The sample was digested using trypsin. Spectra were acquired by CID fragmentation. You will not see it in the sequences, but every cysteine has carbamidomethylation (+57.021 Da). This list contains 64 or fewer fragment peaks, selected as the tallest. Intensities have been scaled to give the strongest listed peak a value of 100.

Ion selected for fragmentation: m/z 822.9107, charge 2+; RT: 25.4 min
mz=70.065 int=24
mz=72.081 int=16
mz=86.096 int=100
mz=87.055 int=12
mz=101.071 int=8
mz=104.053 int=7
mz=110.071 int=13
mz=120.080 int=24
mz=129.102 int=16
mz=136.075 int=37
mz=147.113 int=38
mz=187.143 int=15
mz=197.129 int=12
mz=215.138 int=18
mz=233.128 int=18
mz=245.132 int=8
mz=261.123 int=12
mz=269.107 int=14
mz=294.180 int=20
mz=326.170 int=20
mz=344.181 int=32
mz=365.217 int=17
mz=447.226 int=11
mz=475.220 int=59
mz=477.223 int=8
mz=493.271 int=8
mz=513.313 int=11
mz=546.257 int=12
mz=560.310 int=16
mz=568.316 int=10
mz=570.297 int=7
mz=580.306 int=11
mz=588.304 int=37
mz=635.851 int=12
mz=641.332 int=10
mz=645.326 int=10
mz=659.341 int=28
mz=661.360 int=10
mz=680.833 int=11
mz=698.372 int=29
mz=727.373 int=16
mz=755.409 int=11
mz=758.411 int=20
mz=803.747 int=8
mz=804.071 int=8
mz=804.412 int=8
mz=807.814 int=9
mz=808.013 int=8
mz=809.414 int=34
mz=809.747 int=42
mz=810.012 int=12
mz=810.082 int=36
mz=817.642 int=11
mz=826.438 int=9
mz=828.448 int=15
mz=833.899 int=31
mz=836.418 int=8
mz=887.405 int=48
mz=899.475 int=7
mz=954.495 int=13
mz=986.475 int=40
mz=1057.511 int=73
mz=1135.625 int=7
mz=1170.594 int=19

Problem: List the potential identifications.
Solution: LTEMIAVCFSQAFK
Confidence: 99%
Other possibilities: none found

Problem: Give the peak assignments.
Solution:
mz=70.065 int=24 ?
mz=72.081 int=16 V immonium
mz=86.096 int=100 L/I immonium
mz=87.055 int=12 ?
mz=101.071 int=8 Q immonium
mz=104.053 int=7 M immonium
mz=110.071 int=13 ?
mz=120.080 int=24 F immonium
mz=129.102 int=16 y1-H2O
mz=136.075 int=37 ?
mz=147.113 int=38 y1
mz=187.143 int=15 a2
mz=197.129 int=12 b2-H2O
mz=215.138 int=18 b2
mz=233.128 int=18 ?
mz=245.132 int=8 MI internal
mz=261.123 int=12 ?
mz=269.107 int=14 ?
mz=294.180 int=20 y2
mz=326.170 int=20 b3-H2O
mz=344.181 int=32 b3
mz=365.217 int=17 y3
mz=447.226 int=11 a4
mz=475.220 int=59 b4
mz=477.223 int=8 ?
mz=493.271 int=8 y4
mz=513.313 int=11 ?
mz=546.257 int=12 ?
mz=560.310 int=16 a5
mz=568.316 int=10 ?
mz=570.297 int=7 b5-H2O
mz=580.306 int=11 y5
mz=588.304 int=37 b5
mz=635.851 int=12 ?
mz=641.332 int=10 b6-H2O
mz=645.326 int=10 ?
mz=659.341 int=28 b6
mz=661.360 int=10 ?
mz=680.833 int=11 ?
mz=698.372 int=29 ?
mz=727.373 int=16 y6
mz=755.409 int=11 ?
mz=758.411 int=20 b7
mz=803.747 int=8 ?
mz=804.071 int=8 ?
mz=804.412 int=8 ?
mz=807.814 int=9 ?
mz=808.013 int=8 ?
mz=809.414 int=34 ?
mz=809.747 int=42 ?
mz=810.012 int=12 ?
mz=810.082 int=36 ?
mz=817.642 int=11 ?
mz=826.438 int=9 ?
mz=828.448 int=15 ?
mz=833.899 int=31 ?
mz=836.418 int=8 ?
mz=887.405 int=48 y7
mz=899.475 int=7 ?
mz=954.495 int=13 ?
mz=986.475 int=40 y8
mz=1057.511 int=73 y9
mz=1135.625 int=7 ?
mz=1170.594 int=19 y10

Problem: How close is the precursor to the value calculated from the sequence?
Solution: Expected m/z 822.9098; deviation +1.0 ppm.

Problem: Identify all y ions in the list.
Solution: y1, y2, y3, y4, y5, y6, y7, y8, y9 and y10.